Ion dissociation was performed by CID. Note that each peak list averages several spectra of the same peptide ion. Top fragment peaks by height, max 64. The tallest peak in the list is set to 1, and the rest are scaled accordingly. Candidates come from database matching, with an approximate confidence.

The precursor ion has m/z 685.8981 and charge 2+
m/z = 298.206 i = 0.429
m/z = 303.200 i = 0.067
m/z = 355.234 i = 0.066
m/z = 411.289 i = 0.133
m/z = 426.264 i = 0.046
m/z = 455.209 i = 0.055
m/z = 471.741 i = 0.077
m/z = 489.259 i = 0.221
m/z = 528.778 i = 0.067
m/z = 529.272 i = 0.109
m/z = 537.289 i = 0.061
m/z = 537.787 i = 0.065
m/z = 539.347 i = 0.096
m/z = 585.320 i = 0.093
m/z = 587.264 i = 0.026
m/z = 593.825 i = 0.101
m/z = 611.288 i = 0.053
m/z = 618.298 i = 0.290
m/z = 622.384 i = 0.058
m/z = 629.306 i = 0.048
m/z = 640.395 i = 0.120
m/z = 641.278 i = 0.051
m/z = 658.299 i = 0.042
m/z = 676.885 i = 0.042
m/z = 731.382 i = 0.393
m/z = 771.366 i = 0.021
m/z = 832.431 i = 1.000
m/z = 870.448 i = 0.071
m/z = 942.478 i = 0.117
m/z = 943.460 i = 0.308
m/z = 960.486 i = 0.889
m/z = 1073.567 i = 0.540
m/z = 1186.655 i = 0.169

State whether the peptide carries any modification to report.
Nope.

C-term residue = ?
It is lysine (K).

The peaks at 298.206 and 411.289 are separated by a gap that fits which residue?
Here the gap is 113.083, a match for leucine or isoleucine (L/I) with its residue mass of 113.084.

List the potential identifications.
ALLLQTLEDAVGK (near certain, 99%)

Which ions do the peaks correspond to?
| m/z | ion |
|---|---|
| 303.200 | y3 |
| 489.259 | y5 |
| 618.298 | y6 |
| 731.382 | y7 |
| 832.431 | y8 |
| 960.486 | y9 |
| 1073.567 | y10 |
| 537.289 | y10 2+ |
| 1186.655 | y11 |
| 593.825 | y11 2+ |
| 298.206 | b3 |
| 411.289 | b4 |
| 539.347 | b5 |
| 640.395 | b6 |
| 942.478 | y9-H2O |
| 943.460 | y9-NH3 |
| 471.741 | y9-H2O 2+ |
| 528.778 | y10-NH3 2+ |
| 585.320 | y11-NH3 2+ |
| 622.384 | b6-H2O |
| 676.885 | p-H2O 2+ |
| 355.234 | internal-LLQ |
| 537.787 | y10 2+ isotope |